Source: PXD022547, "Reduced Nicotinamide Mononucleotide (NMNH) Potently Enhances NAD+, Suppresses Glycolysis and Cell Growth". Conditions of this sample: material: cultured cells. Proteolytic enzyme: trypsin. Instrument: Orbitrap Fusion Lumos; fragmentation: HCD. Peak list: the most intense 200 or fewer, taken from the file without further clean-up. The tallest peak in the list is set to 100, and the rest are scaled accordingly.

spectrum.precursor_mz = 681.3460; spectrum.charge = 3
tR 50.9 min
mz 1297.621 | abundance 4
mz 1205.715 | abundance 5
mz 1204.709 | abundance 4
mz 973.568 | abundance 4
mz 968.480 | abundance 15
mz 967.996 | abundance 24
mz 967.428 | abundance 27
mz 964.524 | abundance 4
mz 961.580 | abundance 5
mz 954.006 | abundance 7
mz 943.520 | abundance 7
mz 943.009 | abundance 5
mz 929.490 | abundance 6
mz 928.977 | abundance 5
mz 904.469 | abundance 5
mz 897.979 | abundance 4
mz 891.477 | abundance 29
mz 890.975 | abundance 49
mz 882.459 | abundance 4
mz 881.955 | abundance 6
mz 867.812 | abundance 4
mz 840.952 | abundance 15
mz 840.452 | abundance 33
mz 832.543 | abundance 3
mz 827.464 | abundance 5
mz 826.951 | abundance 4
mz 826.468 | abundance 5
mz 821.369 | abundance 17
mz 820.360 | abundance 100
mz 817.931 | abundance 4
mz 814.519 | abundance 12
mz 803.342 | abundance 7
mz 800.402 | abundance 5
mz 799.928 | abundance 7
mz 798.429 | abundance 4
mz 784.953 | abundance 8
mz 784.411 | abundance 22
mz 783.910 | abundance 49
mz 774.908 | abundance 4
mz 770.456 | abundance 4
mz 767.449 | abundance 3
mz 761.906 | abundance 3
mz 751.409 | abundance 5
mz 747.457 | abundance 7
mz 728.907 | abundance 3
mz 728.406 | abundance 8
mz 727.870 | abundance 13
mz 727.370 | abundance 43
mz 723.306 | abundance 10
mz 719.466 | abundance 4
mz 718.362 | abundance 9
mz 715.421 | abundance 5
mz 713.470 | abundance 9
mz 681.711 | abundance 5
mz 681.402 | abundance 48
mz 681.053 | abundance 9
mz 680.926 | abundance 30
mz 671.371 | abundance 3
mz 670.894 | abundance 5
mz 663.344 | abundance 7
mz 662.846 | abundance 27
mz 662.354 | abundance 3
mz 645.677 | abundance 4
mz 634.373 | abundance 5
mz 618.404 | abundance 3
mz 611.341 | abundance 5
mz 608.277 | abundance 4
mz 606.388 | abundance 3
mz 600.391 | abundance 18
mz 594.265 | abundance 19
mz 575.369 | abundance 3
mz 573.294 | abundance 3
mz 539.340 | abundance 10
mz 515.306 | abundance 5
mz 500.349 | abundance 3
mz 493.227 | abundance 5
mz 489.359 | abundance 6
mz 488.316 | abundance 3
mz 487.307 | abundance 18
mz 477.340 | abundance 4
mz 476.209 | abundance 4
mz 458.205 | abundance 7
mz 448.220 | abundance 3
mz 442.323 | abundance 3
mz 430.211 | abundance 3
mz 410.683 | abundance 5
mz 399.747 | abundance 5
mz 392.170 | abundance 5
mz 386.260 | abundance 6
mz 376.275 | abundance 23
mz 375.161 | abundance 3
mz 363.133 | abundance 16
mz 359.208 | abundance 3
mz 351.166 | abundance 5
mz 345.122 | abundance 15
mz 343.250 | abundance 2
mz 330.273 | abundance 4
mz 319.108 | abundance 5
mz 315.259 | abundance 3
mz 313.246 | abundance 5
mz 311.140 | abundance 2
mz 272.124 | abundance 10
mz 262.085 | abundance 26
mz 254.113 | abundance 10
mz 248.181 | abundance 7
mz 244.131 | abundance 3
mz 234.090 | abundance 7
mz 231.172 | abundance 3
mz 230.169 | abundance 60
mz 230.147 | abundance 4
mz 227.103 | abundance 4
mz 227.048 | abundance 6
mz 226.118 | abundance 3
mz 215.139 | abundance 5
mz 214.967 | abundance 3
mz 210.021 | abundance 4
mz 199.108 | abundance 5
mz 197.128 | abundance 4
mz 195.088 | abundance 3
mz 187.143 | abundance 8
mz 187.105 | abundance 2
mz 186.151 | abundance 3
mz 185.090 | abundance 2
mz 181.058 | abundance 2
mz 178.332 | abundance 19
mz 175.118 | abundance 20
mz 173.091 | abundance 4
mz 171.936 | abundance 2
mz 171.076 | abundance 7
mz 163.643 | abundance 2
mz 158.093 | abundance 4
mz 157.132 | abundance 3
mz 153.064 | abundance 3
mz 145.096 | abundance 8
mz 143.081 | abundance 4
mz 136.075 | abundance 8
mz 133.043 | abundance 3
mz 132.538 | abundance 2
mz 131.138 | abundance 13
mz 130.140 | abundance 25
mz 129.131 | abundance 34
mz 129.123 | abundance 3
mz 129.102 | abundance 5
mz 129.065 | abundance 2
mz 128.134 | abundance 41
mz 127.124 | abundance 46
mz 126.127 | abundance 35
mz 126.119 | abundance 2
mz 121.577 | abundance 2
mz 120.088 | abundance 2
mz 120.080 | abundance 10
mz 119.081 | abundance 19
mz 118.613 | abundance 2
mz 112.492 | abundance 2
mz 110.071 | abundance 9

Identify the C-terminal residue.
Arginine, R.

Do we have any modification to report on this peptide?
Yes. To be listed: carbamidomethylation on C2, a TMT 6/10/11-plex tag on K7 and carbamidomethylation on C14.

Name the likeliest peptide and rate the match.
TC[Carbamidomethyl]TLLEK[TMT6plex]FPETTGC[Carbamidomethyl]R
ID confidence: 99%

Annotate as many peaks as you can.
F immonium: 120.080
reporter ion: 126.119
reporter ion: 126.127
reporter ion: 127.124
reporter ion: 128.134
reporter ion: 129.131
reporter ion: 130.140
reporter ion: 131.138
C(cam) immonium: 133.043
y1-NH3: 158.093
y1: 175.118
internal TL-CO: 187.143
internal TL-H2O: 197.128
internal PE-CO: 199.108
internal TL: 215.139
internal PE: 227.103
whole tag: 230.169
whole tag iso1: 231.172
a2: 234.090
b2: 262.085
internal TGC[Carbamidomethyl]: 319.108
b3-H2O: 345.122
b3: 363.133
y3: 392.170
y7++: 410.683
b4-H2O: 458.205
internal EK[TMT6plex]: 487.307
y5: 594.265
internal LEK[TMT6plex]: 600.391
internal EK[TMT6plex]F: 634.373
y9++: 662.846
y9++ iso1: 663.344
internal LLEK[TMT6plex]: 713.470
y10-H2O++: 718.362
y6: 723.306
y10++: 727.370
y10++ iso1: 727.870
internal LEK[TMT6plex]F: 747.457
y11-H2O++: 774.908
y11++: 783.910
y11++ iso1: 784.411
y7: 820.360
y7 iso1: 821.369
y12++: 840.452
y12++ iso1: 840.952
y13++: 890.975
y13++ iso1: 891.477
y8: 967.428

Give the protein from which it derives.
Aspartyl/asparaginyl beta-hydroxylase (ASPH, Q12797), residues 647 to 661.